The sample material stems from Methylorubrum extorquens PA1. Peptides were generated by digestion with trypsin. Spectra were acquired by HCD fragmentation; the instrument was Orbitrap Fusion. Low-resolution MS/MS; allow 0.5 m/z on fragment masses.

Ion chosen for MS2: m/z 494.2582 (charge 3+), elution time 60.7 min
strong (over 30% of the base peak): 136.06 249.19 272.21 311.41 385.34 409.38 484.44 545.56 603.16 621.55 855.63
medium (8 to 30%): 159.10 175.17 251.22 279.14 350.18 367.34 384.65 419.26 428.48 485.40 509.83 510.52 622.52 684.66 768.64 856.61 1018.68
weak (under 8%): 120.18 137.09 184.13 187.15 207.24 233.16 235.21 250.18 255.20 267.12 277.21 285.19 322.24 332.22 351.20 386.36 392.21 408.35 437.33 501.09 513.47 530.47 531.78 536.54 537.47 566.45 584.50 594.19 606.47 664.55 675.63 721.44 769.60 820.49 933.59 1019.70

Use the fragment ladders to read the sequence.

The precursor at m/z 494.2582, charge 3+, has a neutral mass of 1479.753 Da.

y series | from C-terminus | start H2O + H+ (19.018):
y1 175.17: +156.15 = R
y2 272.21: +97.04 = P
y3 385.34: +113.13 = L/I
y4 484.44: +99.10 = V
y5 621.55: +137.11 = H
y6 768.64: +147.09 = F
y7 855.63: +86.99 = S
y8 1018.68: +163.05 = Y
Step from the final y ion to the whole peptide (MH+): 462.08 = an unresolved gap

Start at 1.007 (a proton) and follow the b series from the N-terminus:
b2 277.21: +276.20 = possibly E + F, or E + M(+15.99), or L/I + Y
b3 392.21: +115.00 = D

From b 392.21, y 1018.68 and the neutral mass: 70.88 = A

Putting the steps together: (276.20 Da)DAYSFHVLPR. This is not a full sequence. Each L may be isoleucine.

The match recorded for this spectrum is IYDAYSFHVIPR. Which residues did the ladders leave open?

IY weighs 276.147, for the gap of 276.20.
Whole peptide: calculated 1479.751 Da, measured 1479.753.

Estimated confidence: 99%
Assigned peaks:
136.06	Y immonium
603.16	y10^2
249.19	a2
621.55	y5
272.21	y2
484.44	y4
545.56	y9^2
855.63	y7
311.41	y5^2
385.34	y3
509.83	y8^2
684.66	y11^2
428.48	y7^2
768.64	y6
856.61	y7 isotope
622.52	y5 isotope
367.34	y3-H2O
175.17	y1
485.40	y4 isotope
384.65	y6^2
419.26	y7-H2O^2
1018.68	y8
277.21	b2
255.20	y2-NH3
769.60	y6 isotope
386.36	y3 isotope
120.18	F immonium
392.21	b3
1019.70	y8 isotope